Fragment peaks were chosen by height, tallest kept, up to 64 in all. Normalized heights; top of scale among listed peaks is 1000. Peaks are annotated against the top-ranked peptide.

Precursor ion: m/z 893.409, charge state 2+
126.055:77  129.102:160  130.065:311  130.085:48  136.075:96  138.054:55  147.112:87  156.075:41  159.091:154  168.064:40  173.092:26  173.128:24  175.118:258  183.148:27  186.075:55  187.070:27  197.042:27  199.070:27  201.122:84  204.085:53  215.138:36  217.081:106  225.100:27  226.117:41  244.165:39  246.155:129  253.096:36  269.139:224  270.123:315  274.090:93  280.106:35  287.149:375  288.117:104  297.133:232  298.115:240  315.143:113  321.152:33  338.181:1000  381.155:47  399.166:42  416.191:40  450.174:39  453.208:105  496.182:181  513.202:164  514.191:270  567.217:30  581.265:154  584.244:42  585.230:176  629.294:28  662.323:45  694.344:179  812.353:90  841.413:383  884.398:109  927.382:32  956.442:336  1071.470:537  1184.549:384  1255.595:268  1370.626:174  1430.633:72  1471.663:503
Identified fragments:
y2+ 338.181
y8+ 1071.470
y12+ 1471.663
y9+ 1184.549
y6+ 841.413
a2+ 287.149
y7+ 956.442
b4-NH3+ 514.191
y10+ 1255.595
y1+ 175.118
b2-NH3+ 298.115
b2-H2O+ 297.133
y5+ 694.344
b5-NH3+ 585.230
y11+ 1370.626
b4-H2O+ 513.202
y4+ 581.265
Imm-W 159.091
b2+ 315.143
p-H2O++ 884.398
int TD 217.081
y3+ 453.208
int TDA 288.117
Imm-Y 136.075
b7-H2O+ 812.353
b12-H2O+ 1430.633
b3-NH3+ 399.166
b5-H2O+ 584.244
b3+ 416.191
y2-NH3+ 321.152
b8-H2O+ 927.382
int DA 187.070
int TD-H2O 199.070
Interpretation: QWTDALDDFLQDYR (99%)
Elemental formula: C80H112N20O27
Monoisotopic mass: 1784.8006 Da
Cleavages seen: 12 of 13
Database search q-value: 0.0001
Precursor neutral mass: 1784.803 Da
Order taken from the database: Q1-W2

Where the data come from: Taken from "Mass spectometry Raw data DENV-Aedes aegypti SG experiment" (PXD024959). Organisms in this study: Aedes aegypti and Dengue virus. The protease used was trypsin.